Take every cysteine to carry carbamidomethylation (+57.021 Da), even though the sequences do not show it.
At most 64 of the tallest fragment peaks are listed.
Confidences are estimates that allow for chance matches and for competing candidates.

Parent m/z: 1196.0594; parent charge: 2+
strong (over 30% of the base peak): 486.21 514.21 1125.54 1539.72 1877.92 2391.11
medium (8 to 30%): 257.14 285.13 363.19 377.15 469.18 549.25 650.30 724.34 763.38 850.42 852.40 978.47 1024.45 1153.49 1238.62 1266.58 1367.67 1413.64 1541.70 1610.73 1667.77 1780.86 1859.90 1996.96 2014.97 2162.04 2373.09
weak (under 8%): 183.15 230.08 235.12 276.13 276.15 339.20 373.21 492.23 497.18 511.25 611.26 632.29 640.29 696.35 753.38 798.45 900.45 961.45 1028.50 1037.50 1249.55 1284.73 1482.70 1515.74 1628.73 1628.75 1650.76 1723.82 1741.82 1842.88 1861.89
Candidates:
  NDFHPLQGDEIFQSLTGESEK | confident
Modifications: none
Chemical formula: C104H155N27O38
Calculated monoisotopic mass: 2390.1026 Da
Share of listed intensity explained: 89%
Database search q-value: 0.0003
Organism: Saccharomyces cerevisiae
Residues whose order the peaks leave open: N1-D2, E20-K21
Assignments:
m/z 230.08: b2
m/z 235.12: int. HP
m/z 257.14: int. FH-CO
m/z 276.13: int. FQ
m/z 276.15: y2
m/z 285.13: int. FH
m/z 339.20: int. PLQ
m/z 363.19: y3
m/z 377.15: b3
m/z 486.21: a4
m/z 492.23: y4
m/z 497.18: b4-NH3
m/z 511.25: int. PLQGD
m/z 514.21: b4
m/z 549.25: y5
m/z 611.26: b5
m/z 632.29: y6-H2O
m/z 640.29: int. PLQGDE
m/z 650.30: y6
m/z 696.35: a6
m/z 724.34: b6
m/z 763.38: y7
m/z 850.42: y8
m/z 852.40: b7
m/z 961.45: y9-NH3
m/z 978.47: y9
m/z 1024.45: b9
m/z 1125.54: y10
m/z 1153.49: b10
m/z 1238.62: y11
m/z 1249.55: b11-NH3
m/z 1266.58: b11
m/z 1367.67: y12
m/z 1413.64: b12
m/z 1482.70: y13
m/z 1539.72: y14
m/z 1541.70: b13
m/z 1610.73: b14-H2O
m/z 1628.73: b14
m/z 1650.76: y15-NH3
m/z 1667.77: y15
m/z 1723.82: b15-H2O
m/z 1741.82: b15
m/z 1780.86: y16
m/z 1859.90: y17-H2O
m/z 1877.92: y17
m/z 1996.96: y18-H2O
m/z 2014.97: y18
m/z 2162.04: y19
m/z 2391.11: prec

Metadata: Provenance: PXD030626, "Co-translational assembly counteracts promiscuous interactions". Sample source (organism): Saccharomyces cerevisiae. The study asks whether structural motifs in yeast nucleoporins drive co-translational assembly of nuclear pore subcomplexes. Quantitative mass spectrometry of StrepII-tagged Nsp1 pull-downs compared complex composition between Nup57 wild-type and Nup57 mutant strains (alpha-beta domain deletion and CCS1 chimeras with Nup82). Sample conditions: material: affinity pull-down eluate. Digestion was done with trypsin. The experiment used Orbitrap Fusion Lumos as its mass spectrometer. Fragments with a clear isotope pattern were recalculated as singly charged ions.